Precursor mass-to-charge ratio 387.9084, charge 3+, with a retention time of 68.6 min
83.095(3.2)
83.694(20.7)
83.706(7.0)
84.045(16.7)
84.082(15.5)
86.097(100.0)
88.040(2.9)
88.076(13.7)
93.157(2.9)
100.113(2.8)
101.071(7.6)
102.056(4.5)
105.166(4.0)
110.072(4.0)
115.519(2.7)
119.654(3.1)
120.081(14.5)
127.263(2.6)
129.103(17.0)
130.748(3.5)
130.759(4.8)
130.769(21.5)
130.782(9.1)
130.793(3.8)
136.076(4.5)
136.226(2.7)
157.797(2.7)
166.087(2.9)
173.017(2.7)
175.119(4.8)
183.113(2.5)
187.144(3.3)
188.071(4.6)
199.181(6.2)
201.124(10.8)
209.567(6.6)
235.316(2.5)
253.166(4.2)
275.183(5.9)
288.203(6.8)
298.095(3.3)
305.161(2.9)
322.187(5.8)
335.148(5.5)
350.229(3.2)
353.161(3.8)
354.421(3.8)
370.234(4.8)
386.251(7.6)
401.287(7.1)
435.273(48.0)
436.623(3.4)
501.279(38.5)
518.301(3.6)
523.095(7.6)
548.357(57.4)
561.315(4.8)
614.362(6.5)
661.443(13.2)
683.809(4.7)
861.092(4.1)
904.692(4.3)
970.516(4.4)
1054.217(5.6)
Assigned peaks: 166.09 is y1 +F, 322.19 is y2 +R, 435.27 is y3 +I, 548.36 is y4 +L, 661.44 is y5 +I, 386.25 is b3 +RTK, 501.28 is b4 +D, 614.36 is b5 +I, 305.16 is y2-NH3, 84.08 is imm K-NH3, 86.10 is imm L/I, 88.04 is imm D, 120.08 is imm F
Best hit: RTKDILIRF (prob. 99%)
Modified residues: none
Formula: C53H92N16O13
Error: +0.3 ppm
Explained intensity: 51%
Stretches of unproven order: R1-K3

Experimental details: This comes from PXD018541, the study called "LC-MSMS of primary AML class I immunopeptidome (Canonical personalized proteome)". The sample under study is from Homo sapiens. Recorded for this sample: material: leukemic blasts; clinical group: acute myeloid leukemia; extract: MHC class I peptides. No protease step here; the peptides were measured undigested. Instrument | Q Exactive HF.